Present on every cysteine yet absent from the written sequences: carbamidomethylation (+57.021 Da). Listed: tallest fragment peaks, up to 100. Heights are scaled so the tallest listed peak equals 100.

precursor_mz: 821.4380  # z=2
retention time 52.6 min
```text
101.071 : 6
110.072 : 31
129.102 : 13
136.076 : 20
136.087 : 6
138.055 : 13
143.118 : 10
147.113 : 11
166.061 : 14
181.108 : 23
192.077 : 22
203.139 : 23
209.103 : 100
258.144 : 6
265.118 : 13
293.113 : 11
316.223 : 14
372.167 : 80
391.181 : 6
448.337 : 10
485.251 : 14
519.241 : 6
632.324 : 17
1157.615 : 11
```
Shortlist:
* AHYILNGQILQDEK (99%)
PTMs: none; Calculated mass: 1640.8522 Da; Backbone bonds with an ion: 7 of 13; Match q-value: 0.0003; Source protein: Pregnancy zone protein (LOC100061763, F6REX3); Location: 476-489; Observed mass: 1640.861 Da
Annotated peaks:
147.113,y1+
391.181,y3+
519.241,y4+
632.324,y5+
1157.615,y10+
209.103,b2+
372.167,b3+
485.251,b4+
129.102,y1-H2O+
258.144,y2-H2O+
181.108,a2+
101.071,Imm-Q
110.072,Imm-H
136.076,Imm-Y

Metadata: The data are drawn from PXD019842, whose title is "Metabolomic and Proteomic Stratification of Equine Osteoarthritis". Material from Equus caballus was analysed. Recorded for this sample: material: synovial fluid; extract: ProteoMiner depleted. Protease for the digest: trypsin. Mass spectrometer used: Q Exactive.